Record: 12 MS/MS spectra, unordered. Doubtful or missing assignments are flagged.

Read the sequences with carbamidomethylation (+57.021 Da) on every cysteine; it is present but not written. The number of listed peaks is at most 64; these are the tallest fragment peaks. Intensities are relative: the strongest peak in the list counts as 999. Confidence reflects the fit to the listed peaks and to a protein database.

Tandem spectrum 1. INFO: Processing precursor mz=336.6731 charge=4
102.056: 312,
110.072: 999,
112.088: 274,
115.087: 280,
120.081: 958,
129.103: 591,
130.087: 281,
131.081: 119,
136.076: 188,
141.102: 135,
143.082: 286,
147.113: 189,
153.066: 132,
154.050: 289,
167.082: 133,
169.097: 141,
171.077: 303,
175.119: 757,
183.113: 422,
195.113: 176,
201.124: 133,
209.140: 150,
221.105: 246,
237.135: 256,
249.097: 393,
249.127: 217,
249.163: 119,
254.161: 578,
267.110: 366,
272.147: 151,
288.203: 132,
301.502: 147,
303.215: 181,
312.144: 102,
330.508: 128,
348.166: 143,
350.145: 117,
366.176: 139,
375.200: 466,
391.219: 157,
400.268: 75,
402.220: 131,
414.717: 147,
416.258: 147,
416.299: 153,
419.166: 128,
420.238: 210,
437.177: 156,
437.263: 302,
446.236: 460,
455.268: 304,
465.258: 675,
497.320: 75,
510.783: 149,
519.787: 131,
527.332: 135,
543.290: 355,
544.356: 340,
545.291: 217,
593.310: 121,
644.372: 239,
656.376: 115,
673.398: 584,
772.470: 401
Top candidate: ASM[Oxidation]EHVEQIRK
Est. probability: 0.99
Precursor mass error: -2.3 ppm; Observed mass: 1342.663 Da
Explained peaks: {"imm(E)": 102.06, "imm(H)": 110.07, "imm(R-NH3)": 112.09, "y1-H2O": 129.10, "y1-NH3": 130.09, "a2": 131.08, "y1": 147.11, "y2": 303.22, "EHV-H2O internal": 348.17, "EHV internal": 366.18, "y3": 416.30, "y7 2+": 455.27, "y8-H2O 2+": 510.78, "y8 2+": 519.79, "y4-NH3": 527.33, "y4": 544.36, "y9 2+": 593.31, "y5-NH3": 656.38, "y5": 673.40, "y6": 772.47}

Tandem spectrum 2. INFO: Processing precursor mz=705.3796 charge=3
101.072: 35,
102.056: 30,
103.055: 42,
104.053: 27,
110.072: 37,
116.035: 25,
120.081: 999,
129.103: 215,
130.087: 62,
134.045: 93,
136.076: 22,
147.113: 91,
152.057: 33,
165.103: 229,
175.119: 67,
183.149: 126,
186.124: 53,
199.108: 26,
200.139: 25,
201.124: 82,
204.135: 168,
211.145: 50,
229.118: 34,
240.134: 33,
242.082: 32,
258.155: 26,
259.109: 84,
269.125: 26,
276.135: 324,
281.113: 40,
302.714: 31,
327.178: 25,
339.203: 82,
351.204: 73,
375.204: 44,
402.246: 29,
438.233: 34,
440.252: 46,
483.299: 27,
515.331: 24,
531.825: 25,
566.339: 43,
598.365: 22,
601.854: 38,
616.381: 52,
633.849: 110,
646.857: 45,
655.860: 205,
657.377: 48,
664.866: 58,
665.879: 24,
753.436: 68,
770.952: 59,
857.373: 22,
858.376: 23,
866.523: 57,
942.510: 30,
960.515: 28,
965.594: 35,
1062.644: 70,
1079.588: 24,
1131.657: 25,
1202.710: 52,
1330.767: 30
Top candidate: FQVTPIQAS[Phospho]PVLHTLVQR
Est. probability: 0.99
Precursor mass error: +4.0 ppm; Observed mass: 2113.117 Da
Explained peaks: {"imm(Q)": 101.07, "imm(H)": 110.07, "imm(F)": 120.08, "y1": 175.12, "PI-CO internal": 183.15, "TP internal": 199.11, "VT internal": 201.12, "PI internal": 211.15, "b2-NH3": 259.11, "b2": 276.14, "PIQ internal": 339.20, "b3": 375.20, "y3": 402.25, "TPIQ internal": 440.25, "y8 2+": 483.30, "y4": 515.33, "y9 2+": 531.83, "y10-H3PO4 2+": 566.34, "y5-H2O": 598.37, "y11-H3PO4 2+": 601.85, "y5": 616.38, "y12-H3PO4 2+": 665.88, "y6": 753.44, "y14-H3PO4 2+": 770.95, "y7": 866.52, "y8": 965.59, "y9": 1062.64, "y10-H3PO4": 1131.66, "y11-H3PO4": 1202.71, "y12-H3PO4": 1330.77}

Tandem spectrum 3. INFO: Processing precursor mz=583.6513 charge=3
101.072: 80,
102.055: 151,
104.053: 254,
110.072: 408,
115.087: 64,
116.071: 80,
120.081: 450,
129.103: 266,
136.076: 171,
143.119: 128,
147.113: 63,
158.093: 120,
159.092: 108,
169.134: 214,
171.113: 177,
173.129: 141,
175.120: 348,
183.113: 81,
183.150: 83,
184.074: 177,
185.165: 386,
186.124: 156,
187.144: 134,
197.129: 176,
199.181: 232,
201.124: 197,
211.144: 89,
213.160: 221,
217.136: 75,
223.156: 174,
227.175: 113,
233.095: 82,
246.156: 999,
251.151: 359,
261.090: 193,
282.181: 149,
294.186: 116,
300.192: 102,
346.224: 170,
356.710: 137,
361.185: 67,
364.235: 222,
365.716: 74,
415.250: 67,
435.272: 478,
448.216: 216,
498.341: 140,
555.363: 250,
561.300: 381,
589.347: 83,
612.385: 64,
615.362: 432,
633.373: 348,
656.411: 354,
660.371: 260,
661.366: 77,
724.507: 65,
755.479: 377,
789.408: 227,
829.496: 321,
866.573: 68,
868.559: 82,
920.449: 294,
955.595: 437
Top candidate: HLIAPTPVMEVLSDAR
Est. probability: 0.99
Precursor mass error: +1.7 ppm; Observed mass: 1747.932 Da
Explained peaks: {"imm(E)": 102.06, "imm(M)": 104.05, "imm(H)": 110.07, "y1-NH3": 158.09, "PV-CO internal": 169.13, "LS-CO internal": 173.13, "y1": 175.12, "LS-H2O internal": 183.11, "VL-CO internal": 185.17, "PV internal": 197.13, "LI-CO internal": 199.18, "LS internal": 201.12, "VL internal": 213.16, "a2": 223.16, "LI internal": 227.18, "ME-CO internal": 233.10, "y2": 246.16, "b2": 251.15, "ME internal": 261.09, "IAP internal": 282.18, "VLS internal": 300.19, "b3-H2O": 346.22, "b7-H2O 2+": 356.71, "y3": 361.19, "b3": 364.24, "b7 2+": 365.72, "b8 2+": 415.25, "b4": 435.27, "y4": 448.22, "y5": 561.30, "b6-H2O": 615.36, "b6": 633.37, "y6": 660.37, "y7": 789.41, "b8": 829.50, "y8": 920.45}

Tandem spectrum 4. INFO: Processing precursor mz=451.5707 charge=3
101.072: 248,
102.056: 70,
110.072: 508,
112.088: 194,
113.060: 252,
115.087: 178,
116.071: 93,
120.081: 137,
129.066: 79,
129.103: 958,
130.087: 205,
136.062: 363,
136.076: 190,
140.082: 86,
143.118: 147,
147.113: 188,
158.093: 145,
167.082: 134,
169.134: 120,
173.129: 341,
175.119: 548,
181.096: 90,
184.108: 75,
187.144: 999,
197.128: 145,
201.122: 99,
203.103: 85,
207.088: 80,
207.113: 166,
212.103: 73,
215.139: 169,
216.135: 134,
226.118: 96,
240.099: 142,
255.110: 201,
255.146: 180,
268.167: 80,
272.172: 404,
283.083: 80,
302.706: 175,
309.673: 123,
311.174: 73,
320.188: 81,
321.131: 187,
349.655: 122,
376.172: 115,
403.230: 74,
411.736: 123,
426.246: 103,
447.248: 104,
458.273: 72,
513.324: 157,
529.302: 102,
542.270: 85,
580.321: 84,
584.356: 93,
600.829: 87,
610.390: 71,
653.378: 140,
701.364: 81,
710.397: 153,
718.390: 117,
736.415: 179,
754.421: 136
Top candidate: TLASKTS[Phospho]APQLR
Est. probability: 0.90
Competing matches: TLASKT[Phospho]SAPQLR 0.05
Precursor mass error: +3.1 ppm; Observed mass: 1351.690 Da
Explained peaks, taking the likeliest candidate: {"imm(Q)": 101.07, "imm(R-NH3)": 112.09, "y1-NH3": 158.09, "y1": 175.12, "a2": 187.14, "b2-H2O": 197.13, "b2": 215.14, "b3-H2O": 268.17, "y6 2+": 376.17, "y4": 513.32, "y5": 584.36, "y6-H3PO4": 653.38, "y7-H3PO4": 754.42}

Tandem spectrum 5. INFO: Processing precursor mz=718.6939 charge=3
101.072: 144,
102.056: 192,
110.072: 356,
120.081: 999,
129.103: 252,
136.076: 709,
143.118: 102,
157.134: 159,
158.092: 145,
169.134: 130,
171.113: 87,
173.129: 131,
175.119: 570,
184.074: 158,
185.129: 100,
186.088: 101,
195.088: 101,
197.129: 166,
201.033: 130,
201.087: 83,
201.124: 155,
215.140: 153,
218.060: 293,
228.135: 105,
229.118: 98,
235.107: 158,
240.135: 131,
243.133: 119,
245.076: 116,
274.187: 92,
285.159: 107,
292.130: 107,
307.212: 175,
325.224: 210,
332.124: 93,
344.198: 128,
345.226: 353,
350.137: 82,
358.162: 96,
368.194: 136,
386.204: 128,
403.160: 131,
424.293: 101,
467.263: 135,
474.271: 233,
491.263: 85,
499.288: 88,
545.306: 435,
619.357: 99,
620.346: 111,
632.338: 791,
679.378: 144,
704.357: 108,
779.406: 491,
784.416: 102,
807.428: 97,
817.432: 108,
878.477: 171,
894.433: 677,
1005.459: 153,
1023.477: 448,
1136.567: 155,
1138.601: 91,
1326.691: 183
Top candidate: LSINAVEGYALEDFSAEAVR
Est. probability: 0.99
Precursor mass error: -1.9 ppm; Observed mass: 2153.060 Da
Explained peaks: {"imm(E)": 102.06, "imm(F)": 120.08, "imm(Y)": 136.08, "AV-CO internal": 143.12, "AL-CO internal": 157.13, "y1-NH3": 158.09, "AV internal": 171.11, "a2": 173.13, "y1": 175.12, "AL internal": 185.13, "NA internal": 186.09, "AE internal": 201.09, "b2": 201.12, "LE-CO internal": 215.14, "IN internal": 228.14, "VE internal": 229.12, "YA internal": 235.11, "LE internal": 243.13, "ED internal": 245.08, "y2": 274.19, "NAV internal": 285.16, "GYA internal": 292.13, "EGY-H2O internal": 332.12, "y3": 345.23, "EGY internal": 350.14, "LED internal": 358.16, "SINA internal": 386.20, "y4": 474.27, "b5": 499.29, "y5": 545.31, "y6": 632.34, "y7": 779.41, "b8": 784.42, "y8": 894.43, "y9-H2O": 1005.46, "y9": 1023.48, "y10": 1136.57}

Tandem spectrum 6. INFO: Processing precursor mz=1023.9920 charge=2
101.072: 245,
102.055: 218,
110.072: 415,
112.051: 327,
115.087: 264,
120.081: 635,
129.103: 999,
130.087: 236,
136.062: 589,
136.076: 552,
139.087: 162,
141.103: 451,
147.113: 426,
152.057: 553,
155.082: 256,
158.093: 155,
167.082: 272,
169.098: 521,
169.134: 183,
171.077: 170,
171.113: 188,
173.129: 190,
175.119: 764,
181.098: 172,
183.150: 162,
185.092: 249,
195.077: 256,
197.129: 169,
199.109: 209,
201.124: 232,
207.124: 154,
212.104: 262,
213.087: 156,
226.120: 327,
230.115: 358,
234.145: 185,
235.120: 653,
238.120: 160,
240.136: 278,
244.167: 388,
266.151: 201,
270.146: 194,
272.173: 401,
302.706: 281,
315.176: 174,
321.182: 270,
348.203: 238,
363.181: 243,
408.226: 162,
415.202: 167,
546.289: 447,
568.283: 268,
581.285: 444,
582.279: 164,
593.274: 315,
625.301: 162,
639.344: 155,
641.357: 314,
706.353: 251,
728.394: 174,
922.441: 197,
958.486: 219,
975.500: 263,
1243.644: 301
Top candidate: TQEPHITAITELS[Phospho]PQSSK
Est. probability: 0.95
Precursor mass error: +1.2 ppm; Observed mass: 2045.969 Da
Explained peaks: {"imm(Q)": 101.07, "imm(E)": 102.06, "imm(H)": 110.07, "y1-H2O": 129.10, "y1-NH3": 130.09, "y1": 147.11, "b2-H2O": 212.10, "b2-NH3": 213.09, "b2": 230.12, "y2": 234.15, "PHI internal": 348.20, "y5": 546.29, "b5": 593.27, "b6": 706.35, "y7-H3PO4": 728.39, "y9-H3PO4": 958.49, "y12-H3PO4": 1243.64}

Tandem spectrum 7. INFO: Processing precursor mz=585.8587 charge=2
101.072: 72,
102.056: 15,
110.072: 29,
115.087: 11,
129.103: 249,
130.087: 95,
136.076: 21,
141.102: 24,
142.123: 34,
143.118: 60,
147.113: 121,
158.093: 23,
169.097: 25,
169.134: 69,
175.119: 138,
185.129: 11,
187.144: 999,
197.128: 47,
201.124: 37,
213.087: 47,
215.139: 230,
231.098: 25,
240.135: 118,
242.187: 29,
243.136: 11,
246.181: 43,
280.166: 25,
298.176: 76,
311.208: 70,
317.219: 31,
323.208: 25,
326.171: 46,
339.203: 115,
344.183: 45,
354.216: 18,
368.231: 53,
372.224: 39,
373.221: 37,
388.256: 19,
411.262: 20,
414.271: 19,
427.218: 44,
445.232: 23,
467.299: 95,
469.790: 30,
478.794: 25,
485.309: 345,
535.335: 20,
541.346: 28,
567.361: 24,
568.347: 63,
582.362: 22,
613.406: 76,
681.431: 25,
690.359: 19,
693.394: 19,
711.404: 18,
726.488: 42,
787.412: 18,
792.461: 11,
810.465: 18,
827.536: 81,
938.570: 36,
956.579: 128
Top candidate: TIETLKPAAVK
Est. probability: 0.99
Precursor mass error: +0.7 ppm; Observed mass: 1169.703 Da
Explained peaks: {"imm(E)": 102.06, "y1-H2O": 129.10, "y1-NH3": 130.09, "PA-CO internal": 141.10, "y1": 147.11, "PA internal": 169.10, "a2": 187.14, "b2-H2O": 197.13, "ET-H2O internal": 213.09, "b2": 215.14, "ET internal": 231.10, "PAA internal": 240.14, "LK internal": 242.19, "IE internal": 243.14, "y2": 246.18, "y3": 317.22, "b3-H2O": 326.17, "PAAV internal": 339.20, "b3": 344.18, "KPAA internal": 368.23, "y4": 388.26, "y8 2+": 414.27, "b4-H2O": 427.22, "b4": 445.23, "y9-H2O 2+": 469.79, "y9 2+": 478.79, "y5": 485.31, "y10 2+": 535.34, "y6": 613.41, "y7": 726.49, "y8": 827.54, "y9-H2O": 938.57, "y9": 956.58}

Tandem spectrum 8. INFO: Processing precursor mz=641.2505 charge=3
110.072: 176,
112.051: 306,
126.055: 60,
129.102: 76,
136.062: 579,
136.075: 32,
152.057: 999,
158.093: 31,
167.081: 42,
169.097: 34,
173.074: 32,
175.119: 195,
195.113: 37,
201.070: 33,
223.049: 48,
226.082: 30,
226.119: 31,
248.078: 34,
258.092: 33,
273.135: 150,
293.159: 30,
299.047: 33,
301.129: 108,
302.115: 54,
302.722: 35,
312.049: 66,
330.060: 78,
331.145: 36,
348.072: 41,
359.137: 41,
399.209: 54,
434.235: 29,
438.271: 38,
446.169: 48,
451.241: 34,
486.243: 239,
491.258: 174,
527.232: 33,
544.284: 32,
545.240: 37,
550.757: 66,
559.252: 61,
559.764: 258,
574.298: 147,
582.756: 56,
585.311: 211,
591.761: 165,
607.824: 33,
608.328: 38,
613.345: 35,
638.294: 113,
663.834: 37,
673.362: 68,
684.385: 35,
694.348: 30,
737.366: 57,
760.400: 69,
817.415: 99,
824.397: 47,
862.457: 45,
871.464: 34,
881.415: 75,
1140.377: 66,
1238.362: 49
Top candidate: [Gln->pyro-Glu]-QNDNRS[Phospho]DDDDVVSSHR
Est. probability: 0.90
Precursor mass error: +3.2 ppm; Observed mass: 1920.730 Da
Explained peaks: {"imm(H)": 110.07, "y1-NH3": 158.09, "y1": 175.12, "b2": 226.08, "y5 2+": 293.16, "y3": 399.21, "y4": 486.24, "y5": 585.31, "y6": 684.39, "b10-H3PO4": 1140.38, "b10": 1238.36}

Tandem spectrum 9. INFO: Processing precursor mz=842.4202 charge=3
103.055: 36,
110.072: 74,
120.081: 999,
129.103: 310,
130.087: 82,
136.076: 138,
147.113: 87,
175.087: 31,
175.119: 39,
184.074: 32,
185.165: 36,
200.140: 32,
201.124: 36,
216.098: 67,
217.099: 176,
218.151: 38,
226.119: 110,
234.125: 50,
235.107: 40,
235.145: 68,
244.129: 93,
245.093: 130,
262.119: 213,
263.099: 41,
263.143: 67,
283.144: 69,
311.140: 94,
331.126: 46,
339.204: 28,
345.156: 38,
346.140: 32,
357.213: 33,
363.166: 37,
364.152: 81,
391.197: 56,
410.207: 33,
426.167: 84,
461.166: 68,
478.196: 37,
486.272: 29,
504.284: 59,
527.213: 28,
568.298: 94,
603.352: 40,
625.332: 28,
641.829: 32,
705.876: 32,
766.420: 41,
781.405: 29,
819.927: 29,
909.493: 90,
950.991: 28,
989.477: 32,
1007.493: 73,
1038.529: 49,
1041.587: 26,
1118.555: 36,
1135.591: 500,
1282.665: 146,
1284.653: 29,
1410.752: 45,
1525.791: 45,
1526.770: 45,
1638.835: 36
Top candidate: FNTDFYVLDKFPEGARPFYAK
Est. probability: 0.99
Precursor mass error: -1.6 ppm; Observed mass: 2524.239 Da
Explained peaks: {"imm(F)": 120.08, "y1-H2O": 129.10, "y1-NH3": 130.09, "imm(Y)": 136.08, "y1": 147.11, "y2-H2O": 200.14, "y2-NH3": 201.12, "NT internal": 216.10, "y2": 218.15, "a2": 234.13, "YA internal": 235.11, "DK internal": 244.13, "b2-NH3": 245.09, "b2": 262.12, "FY-CO internal": 283.14, "FY internal": 311.14, "NTD internal": 331.13, "b3-H2O": 345.16, "b3-NH3": 346.14, "LDK internal": 357.21, "b3": 363.17, "TDF internal": 364.15, "DKF internal": 391.20, "FYV internal": 410.21, "DFY internal": 426.17, "b4-NH3": 461.17, "b4": 478.20, "LDKF internal": 504.28, "TDFY internal": 527.21, "y10 2+": 568.30, "y5": 625.33, "y11 2+": 641.83, "y12 2+": 705.88, "y14 2+": 819.93, "y8": 909.49, "y16 2+": 950.99, "y9": 1038.53, "y10-NH3": 1118.56, "y10": 1135.59, "y11": 1282.67, "y12": 1410.75, "y13": 1525.79, "y14": 1638.84}

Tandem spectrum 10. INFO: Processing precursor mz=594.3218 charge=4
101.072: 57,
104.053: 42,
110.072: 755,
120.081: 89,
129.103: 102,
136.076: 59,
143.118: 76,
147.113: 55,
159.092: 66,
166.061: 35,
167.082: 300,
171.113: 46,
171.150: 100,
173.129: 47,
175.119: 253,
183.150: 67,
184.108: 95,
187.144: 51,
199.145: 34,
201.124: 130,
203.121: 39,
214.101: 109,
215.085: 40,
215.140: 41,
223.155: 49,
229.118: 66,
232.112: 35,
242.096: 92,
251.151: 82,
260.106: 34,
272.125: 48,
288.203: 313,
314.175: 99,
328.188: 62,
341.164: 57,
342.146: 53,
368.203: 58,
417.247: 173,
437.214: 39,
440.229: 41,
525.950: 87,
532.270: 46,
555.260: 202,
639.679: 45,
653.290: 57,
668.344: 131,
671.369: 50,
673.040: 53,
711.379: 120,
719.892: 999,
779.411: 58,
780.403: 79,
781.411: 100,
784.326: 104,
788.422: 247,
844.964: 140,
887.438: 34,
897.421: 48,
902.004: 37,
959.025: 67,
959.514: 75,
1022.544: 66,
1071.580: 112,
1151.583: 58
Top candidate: QMVVDILHPNRPNISKDELR
Est. probability: 0.99
Precursor mass error: -0.3 ppm; Observed mass: 2373.258 Da
Explained peaks: {"a1": 101.07, "imm(M)": 104.05, "imm(H)": 110.07, "VV-CO internal": 171.15, "IS-CO internal": 173.13, "y1": 175.12, "VV internal": 199.15, "IS internal": 201.12, "LH-CO internal": 223.16, "DI internal": 229.12, "a2": 232.11, "b2-H2O": 242.10, "LH internal": 251.15, "b2": 260.11, "y2": 288.20, "VDI internal": 328.19, "b3-H2O": 341.16, "b3-NH3": 342.15, "PNR internal": 368.20, "y3": 417.25, "b4-H2O": 440.23, "y13 3+": 525.95, "y4": 532.27, "b5-H2O": 555.26, "y16 3+": 639.68, "b6-H2O": 668.34, "y11 2+": 671.37, "y12-NH3 2+": 711.38, "y12 2+": 719.89, "y13-H2O 2+": 779.41, "y13 2+": 788.42, "y14 2+": 844.96, "y16 2+": 959.03, "y9": 1071.58}

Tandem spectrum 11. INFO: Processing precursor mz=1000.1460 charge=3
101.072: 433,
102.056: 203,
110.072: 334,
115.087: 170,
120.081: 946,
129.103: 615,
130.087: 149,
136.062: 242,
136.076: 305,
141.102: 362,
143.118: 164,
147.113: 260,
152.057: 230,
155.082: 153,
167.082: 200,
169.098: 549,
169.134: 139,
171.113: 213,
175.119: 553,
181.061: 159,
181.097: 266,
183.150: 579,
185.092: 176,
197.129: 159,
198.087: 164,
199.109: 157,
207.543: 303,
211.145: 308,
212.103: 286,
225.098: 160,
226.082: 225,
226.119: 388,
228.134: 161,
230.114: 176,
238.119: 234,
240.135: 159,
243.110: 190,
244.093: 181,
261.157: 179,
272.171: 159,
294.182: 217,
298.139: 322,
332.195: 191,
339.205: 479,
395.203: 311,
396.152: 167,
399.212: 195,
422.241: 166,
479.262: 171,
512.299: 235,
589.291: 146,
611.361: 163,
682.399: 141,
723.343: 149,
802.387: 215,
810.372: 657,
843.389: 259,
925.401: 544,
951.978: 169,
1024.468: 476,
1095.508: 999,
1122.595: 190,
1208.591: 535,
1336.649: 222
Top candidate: QNSTATKEPSVAGT[Phospho]PLQIAVDSAQEYGR
Est. probability: 0.40
Competing matches: QNSTATKEPS[Phospho]VAGTPLQIAVDSAQEYGR 0.20; QNS[Phospho]TATKEPSVAGTPLQIAVDSAQEYGR 0.15; QNST[Phospho]ATKEPSVAGTPLQIAVDSAQEYGR 0.05
Observed mass: 2997.416 Da
Explained peaks, taking the likeliest candidate: {"a1": 101.07, "imm(E)": 102.06, "imm(Y)": 136.08, "y1": 175.12, "b2-H2O": 225.10, "b2-NH3": 226.08, "VAG internal": 228.13, "b2": 243.11, "PLQ internal": 339.21, "y3": 395.20, "y6": 723.34, "y7": 810.37, "b8-NH3": 843.39, "y8": 925.40, "y9": 1024.47, "y10": 1095.51, "y11": 1208.59, "y12": 1336.65}

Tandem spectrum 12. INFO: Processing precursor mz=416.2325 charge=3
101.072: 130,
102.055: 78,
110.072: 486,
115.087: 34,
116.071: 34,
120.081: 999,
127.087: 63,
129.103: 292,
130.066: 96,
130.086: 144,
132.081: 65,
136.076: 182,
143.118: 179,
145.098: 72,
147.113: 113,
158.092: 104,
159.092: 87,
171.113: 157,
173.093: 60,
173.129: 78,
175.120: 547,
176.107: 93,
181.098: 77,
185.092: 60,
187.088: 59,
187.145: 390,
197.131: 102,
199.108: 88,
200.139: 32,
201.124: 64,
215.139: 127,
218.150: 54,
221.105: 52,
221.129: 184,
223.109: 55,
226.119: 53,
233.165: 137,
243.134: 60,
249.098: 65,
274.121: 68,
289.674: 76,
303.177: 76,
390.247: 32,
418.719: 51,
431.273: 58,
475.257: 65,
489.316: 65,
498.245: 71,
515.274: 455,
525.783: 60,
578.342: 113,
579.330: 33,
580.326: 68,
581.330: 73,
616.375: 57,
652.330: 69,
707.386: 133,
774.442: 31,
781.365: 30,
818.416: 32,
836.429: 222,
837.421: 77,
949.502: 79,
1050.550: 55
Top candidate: VPTLEEFKQR
Est. probability: 0.99
Precursor mass error: +3.2 ppm; Observed mass: 1245.676 Da
Explained peaks: {"imm(Q)": 101.07, "imm(E)": 102.06, "imm(F)": 120.08, "y1-NH3": 158.09, "y1": 175.12, "b2": 197.13, "y4 2+": 289.67, "y2": 303.18, "y6 2+": 418.72, "y3": 431.27, "y7 2+": 475.26, "y8 2+": 525.78, "y4": 578.34, "y5": 707.39, "y6-H2O": 818.42, "y6": 836.43, "y7": 949.50, "y8": 1050.55}

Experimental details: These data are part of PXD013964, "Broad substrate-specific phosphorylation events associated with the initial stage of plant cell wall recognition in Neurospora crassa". This one is from Neurospora crassa. Peptides were generated by digestion with trypsin. Source instrument: Q Exactive.